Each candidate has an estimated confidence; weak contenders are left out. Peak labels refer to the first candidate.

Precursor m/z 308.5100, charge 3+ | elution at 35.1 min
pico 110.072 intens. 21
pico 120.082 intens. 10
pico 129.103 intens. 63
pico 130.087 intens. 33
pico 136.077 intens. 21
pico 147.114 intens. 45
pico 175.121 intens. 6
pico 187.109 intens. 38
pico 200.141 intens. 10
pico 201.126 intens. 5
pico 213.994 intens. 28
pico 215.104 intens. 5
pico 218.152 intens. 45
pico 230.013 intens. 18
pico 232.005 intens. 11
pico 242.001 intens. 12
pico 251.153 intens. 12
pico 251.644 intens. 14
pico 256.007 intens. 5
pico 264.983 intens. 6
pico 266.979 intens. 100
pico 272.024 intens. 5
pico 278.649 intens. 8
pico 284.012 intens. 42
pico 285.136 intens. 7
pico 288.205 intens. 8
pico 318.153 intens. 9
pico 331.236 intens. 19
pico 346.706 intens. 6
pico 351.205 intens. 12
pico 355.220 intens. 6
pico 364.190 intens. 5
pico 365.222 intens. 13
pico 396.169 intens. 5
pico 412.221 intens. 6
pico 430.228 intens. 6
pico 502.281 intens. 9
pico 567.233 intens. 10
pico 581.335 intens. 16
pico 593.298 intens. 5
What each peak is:
147.114: y1+ +K
218.152: y2+ +A
331.236: y3+ +L
581.335: y5+ +SY
355.220: y6++ +K
215.104: b2+ +DV
593.298: b5+ +KSY
129.103: y1-H2O+
130.087: y1-NH3+
200.141: y2-H2O+
201.126: y2-NH3+
346.706: y6-NH3++
412.221: b4-H2O+
187.109: a2+
364.190: internal-SYL
136.077: imm(Y)
Match: DVKSYLAK, high, 90%
Monoisotopic mass: 922.5124 Da
Matched intensity: 46%
Backbone bonds with an ion: 5 of 7
Precursor neutral mass: 922.508 Da

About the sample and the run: Taxonomy: Homo sapiens. The proteins had been digested by trypsin. Fragmentation | HCD.